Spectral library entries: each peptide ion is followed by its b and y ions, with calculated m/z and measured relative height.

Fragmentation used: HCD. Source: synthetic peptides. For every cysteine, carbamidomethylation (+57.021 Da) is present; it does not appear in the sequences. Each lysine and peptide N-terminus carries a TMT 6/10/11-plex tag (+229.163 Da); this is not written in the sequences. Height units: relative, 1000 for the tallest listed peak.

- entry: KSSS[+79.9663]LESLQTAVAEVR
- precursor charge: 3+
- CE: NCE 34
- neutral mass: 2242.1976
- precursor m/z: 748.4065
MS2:
175.119: 490 = y1+
274.187: 1000 = y2+
294.218: 140 = b1++
337.734: 140 = b2++
381.250: 210 = b3++
403.230: 80 = y3+
437.243: 30 = y8++
464.749: 80 = b4++
474.267: 250 = y4+
573.336: 220 = y5+
585.812: 360 = b6++
587.428: 60 = b1+
629.328: 70 = b7++
644.373: 370 = y6+
745.420: 710 = y7+
749.900: 160 = b9++
835.942: 60 = b11++
873.479: 460 = y8+
885.476: 50 = b12++
986.563: 220 = y9+
1073.595: 240 = y10+
1202.638: 100 = y11+
1315.722: 90 = y12+
//

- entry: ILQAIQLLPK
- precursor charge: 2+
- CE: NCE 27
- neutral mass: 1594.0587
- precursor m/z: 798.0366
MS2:
343.254: 180 = b1+
376.276: 40 = y1+
456.338: 140 = b2+
473.328: 1000 = y2+
584.397: 150 = b3+
586.413: 200 = y3+
655.434: 170 = b4+
699.497: 120 = y4+
768.518: 230 = b5+
827.555: 170 = y5+
896.577: 160 = b6+
940.639: 100 = y6+
1009.661: 230 = b7+
1011.676: 90 = y7+
1122.745: 440 = b8+
1139.735: 70 = y8+
1252.819: 80 = y9+
//

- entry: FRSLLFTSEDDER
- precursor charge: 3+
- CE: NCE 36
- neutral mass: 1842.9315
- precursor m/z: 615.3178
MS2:
175.119: 270 = y1+
267.173: 50 = b2++
304.162: 1000 = y2+
310.690: 40 = b3++
367.232: 40 = b4++
377.239: 10 = b1+
419.188: 120 = y3+
423.774: 80 = b5++
497.308: 90 = b6++
534.215: 50 = y4+
547.832: 80 = b7++
591.348: 60 = b8++
655.869: 80 = b9++
663.258: 40 = y5+
713.382: 260 = b10++
733.456: 20 = b4+
750.290: 140 = y6+
770.896: 780 = b11++
835.417: 70 = b12++
846.540: 50 = b5+
851.338: 160 = y7+
993.608: 40 = b6+
998.406: 130 = y8+
1094.656: 10 = b7+
1111.490: 40 = y9+
1311.606: 30 = y11+
//

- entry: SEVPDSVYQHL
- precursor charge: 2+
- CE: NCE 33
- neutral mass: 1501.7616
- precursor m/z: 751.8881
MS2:
132.102: 30 = y1+
269.161: 1000 = y2+
317.202: 30 = b1+
397.219: 80 = y3+
446.245: 180 = b2+
545.313: 450 = b3+
560.283: 120 = y4+
642.366: 20 = b4+
686.341: 270 = b10++
746.383: 80 = y6+
757.393: 370 = b5+
844.425: 260 = b6+
943.493: 430 = b7+
958.463: 60 = y8+
1106.557: 290 = b8+
1234.615: 390 = b9+
//

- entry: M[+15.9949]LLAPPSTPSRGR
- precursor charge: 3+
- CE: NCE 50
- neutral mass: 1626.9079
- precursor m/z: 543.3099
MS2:
175.119: 1000 = y1+
194.624: 20 = y3++
232.140: 280 = y2+
286.667: 200 = y5++
337.191: 70 = y6++
377.206: 850 = b1+
380.707: 30 = y7++
388.242: 30 = y3+
429.233: 280 = y8++
475.274: 130 = y4+
477.759: 210 = y9++
490.290: 670 = b2+
513.278: 110 = y10++
572.326: 230 = y5+
603.374: 270 = b3+
673.374: 50 = y6+
674.411: 140 = b4+
760.406: 110 = y7+
857.459: 150 = y8+
954.512: 40 = y9+
//

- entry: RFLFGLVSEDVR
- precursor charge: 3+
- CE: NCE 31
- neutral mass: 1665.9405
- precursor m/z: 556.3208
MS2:
175.119: 130 = y1+
193.639: 10 = b1++
267.173: 10 = b2++
274.187: 520 = y2+
323.716: 20 = b3++
352.682: 10 = y6++
389.214: 40 = y3+
397.250: 30 = b4++
425.760: 60 = b5++
482.303: 140 = b6++
518.257: 40 = y4+
531.837: 150 = b7++
575.353: 60 = b8++
605.289: 260 = y5+
639.874: 80 = b9++
646.424: 10 = b3+
697.388: 1000 = b10++
704.357: 130 = y6+
746.922: 60 = b11++
793.492: 20 = b4+
817.441: 20 = y7+
850.514: 30 = b5+
874.463: 60 = y8+
963.598: 40 = b6+
1021.531: 20 = y9+
1062.666: 20 = b7+
1393.768: 10 = b10+
//

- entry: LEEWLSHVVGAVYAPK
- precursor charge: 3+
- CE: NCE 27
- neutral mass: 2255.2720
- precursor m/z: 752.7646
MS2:
237.168: 10 = y2++
376.276: 60 = y1+
473.328: 800 = y2+
544.366: 370 = y3+
562.801: 670 = b7++
601.339: 20 = b3+
612.335: 920 = b8++
635.379: 40 = y10++
661.869: 710 = b9++
678.896: 10 = y11++
690.380: 410 = b10++
707.429: 730 = y4+
725.898: 1000 = b11++
775.432: 970 = b12++
787.419: 20 = b4+
806.497: 220 = y5+
828.477: 10 = y13++
856.964: 340 = b13++
877.534: 110 = y6+
892.483: 420 = b14++
892.998: 400 = y14++
900.503: 40 = b5+
934.556: 320 = y7+
987.535: 90 = b6+
1033.624: 270 = y8+
1124.594: 20 = b7+
1132.693: 30 = y9+
1223.662: 10 = b8+
//

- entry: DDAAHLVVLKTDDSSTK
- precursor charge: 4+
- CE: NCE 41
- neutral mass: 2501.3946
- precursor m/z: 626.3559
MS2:
345.197: 50 = b1+
370.182: 280 = b5++
376.276: 100 = y1+
426.724: 40 = b6++
460.224: 490 = b2+
476.258: 10 = b7++
477.323: 50 = y2+
531.261: 550 = b3+
564.355: 40 = y3+
602.298: 1000 = b4+
651.387: 100 = y4+
670.377: 20 = y8++
726.919: 20 = y9++
739.357: 90 = b5+
766.414: 50 = y5+
776.453: 20 = y10++
825.988: 20 = y11++
852.441: 10 = b6+
881.441: 20 = y6+
982.489: 40 = y7+
//